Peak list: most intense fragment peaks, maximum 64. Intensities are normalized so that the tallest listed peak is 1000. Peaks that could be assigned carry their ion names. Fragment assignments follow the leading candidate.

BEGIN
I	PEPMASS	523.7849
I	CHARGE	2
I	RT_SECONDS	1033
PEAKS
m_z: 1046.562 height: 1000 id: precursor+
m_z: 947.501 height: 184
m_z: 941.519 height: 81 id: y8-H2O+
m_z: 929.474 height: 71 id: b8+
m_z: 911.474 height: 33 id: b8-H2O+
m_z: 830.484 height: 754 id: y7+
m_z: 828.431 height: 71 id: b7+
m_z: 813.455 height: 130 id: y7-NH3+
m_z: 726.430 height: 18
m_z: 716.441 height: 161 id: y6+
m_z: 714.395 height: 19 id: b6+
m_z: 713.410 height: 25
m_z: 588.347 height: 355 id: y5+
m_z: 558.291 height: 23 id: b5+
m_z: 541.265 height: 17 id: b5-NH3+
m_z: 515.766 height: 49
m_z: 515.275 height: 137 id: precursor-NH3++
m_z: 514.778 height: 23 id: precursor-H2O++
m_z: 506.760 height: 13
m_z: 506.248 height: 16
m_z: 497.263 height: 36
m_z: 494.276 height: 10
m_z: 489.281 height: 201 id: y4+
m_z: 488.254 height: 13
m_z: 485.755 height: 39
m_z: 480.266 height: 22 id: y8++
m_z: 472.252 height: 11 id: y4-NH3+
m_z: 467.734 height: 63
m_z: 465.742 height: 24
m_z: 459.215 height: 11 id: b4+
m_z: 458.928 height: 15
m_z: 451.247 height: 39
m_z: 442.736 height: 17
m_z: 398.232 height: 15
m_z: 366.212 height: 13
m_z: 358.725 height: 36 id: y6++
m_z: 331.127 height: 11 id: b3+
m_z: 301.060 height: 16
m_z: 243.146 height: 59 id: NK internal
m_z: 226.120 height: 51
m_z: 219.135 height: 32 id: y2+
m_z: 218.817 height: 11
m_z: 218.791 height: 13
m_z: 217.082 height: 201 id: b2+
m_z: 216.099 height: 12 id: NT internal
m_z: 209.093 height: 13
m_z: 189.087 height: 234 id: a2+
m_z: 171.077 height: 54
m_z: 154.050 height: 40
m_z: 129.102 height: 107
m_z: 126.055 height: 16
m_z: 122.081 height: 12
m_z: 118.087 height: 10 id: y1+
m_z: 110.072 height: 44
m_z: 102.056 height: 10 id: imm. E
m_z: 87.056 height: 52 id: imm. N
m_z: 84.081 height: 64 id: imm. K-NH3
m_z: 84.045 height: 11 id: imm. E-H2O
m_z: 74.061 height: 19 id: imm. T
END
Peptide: SENKVRNTV
Reliability: 0.99
Also possible: none
Formula: C42H75N15O16 | Intensity explained: 80% | Bonds covered: 8 of 8 | Taxon: Homo sapiens | Measured neutral mass: 1045.555 Da

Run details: Sample species: Homo sapiens. Sample conditions: extract: MHC class I immunoprecipitated peptides. The experiment did not involve protease digestion of the sample. Mass spectrometer used: orbitrap.